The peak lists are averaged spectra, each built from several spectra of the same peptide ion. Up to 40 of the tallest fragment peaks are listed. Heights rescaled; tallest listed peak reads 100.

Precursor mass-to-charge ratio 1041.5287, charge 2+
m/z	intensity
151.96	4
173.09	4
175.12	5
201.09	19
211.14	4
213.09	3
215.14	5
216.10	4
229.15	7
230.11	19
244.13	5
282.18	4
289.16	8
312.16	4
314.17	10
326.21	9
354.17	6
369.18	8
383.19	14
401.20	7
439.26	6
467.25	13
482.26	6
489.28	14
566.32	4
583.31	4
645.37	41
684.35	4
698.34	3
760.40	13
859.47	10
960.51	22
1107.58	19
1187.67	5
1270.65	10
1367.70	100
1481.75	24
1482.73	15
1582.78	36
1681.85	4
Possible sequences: {"AELSVTNPYFTVDGVSLGGR": "99%"}
Modifications: none; Molecular formula: C92H144N24O31; Calculated mass: 2081.0429 Da; Bonds covered: 15 of 19; Source protein: Outer membrane protein assembly factor BamA (bamA, P0A940); Residues: 469-488; Order not shown by the fragments: A1-E2, G14-V15, S16-L17
Ion assignments: 1367.70 y13; 645.37 y7; 1582.78 y15; 1481.75 y14; 960.51 y10; 1107.58 y11; 201.09 b2; 1482.73 y14 M+1; 383.19 b4-H2O; 489.28 y5; 760.40 y8; 314.17 b3; 859.47 y9; 1270.65 y12; 289.16 y3; 401.20 b4; 482.26 b5-H2O; 175.12 y1; 244.13 internal GVS; 583.31 b6-H2O; 1681.85 y16; 173.09 a2; 684.35 y13++; 216.10 internal TN; 698.34 b7-NH3

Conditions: The biological material was derived from Escherichia coli. MS/MS fragmentation: HCD.